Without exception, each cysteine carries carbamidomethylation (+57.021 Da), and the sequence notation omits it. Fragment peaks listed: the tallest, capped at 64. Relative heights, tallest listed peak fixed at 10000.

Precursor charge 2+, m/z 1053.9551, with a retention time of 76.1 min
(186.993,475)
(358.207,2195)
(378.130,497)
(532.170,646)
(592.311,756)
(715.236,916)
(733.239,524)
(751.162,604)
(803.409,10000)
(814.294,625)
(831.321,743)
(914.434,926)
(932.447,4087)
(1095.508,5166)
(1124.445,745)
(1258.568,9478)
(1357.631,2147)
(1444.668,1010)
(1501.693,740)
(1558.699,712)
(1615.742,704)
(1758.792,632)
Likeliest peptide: FDDNGGGSVYYEPNSFGGPK
Certainty: 0.99
PTMs: none | Chemical formula: C94H127N23O33 | Precursor error: -0.5 ppm | Explained intensity: 91% | Cleavages seen: 12 of 19 | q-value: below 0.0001 | Protein match: Vegetative catalase (katA, P26901) | Position in protein: 372-391 | Protein's organism: Bacillus subtilis | Neutral mass: 2105.896 Da | Order not shown by the fragments: F1-D3, P13-N14, S15-F16, G17-K20
Marked peaks: 358.21 -> y4, 378.13 -> b3, 532.17 -> b5-NH3, 592.31 -> y6, 733.24 -> b8-NH3, 803.41 -> y8, 831.32 -> b9-H2O, 914.43 -> y9-H2O, 932.45 -> y9, 1095.51 -> y10, 1258.57 -> y11, 1357.63 -> y12, 1444.67 -> y13, 1501.69 -> y14, 1558.70 -> y15, 1615.74 -> y16

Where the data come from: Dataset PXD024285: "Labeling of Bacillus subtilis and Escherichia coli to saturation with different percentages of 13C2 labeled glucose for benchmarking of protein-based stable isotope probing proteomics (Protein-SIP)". The study's record names Escherichia coli and Bacillus subtilis subsp. subtilis 6051-HGW. The sample: strain: ATCC 6051; material: cells; medium: Bacillus minimal medium with glucose; treatment: glucose-2-13C labeling; dose: 0% 13C2 glucose (natural abundance). Enzymatic digestion was performed using trypsin. Tandem mass spectra were obtained on Q Exactive Plus by means of HCD fragmentation.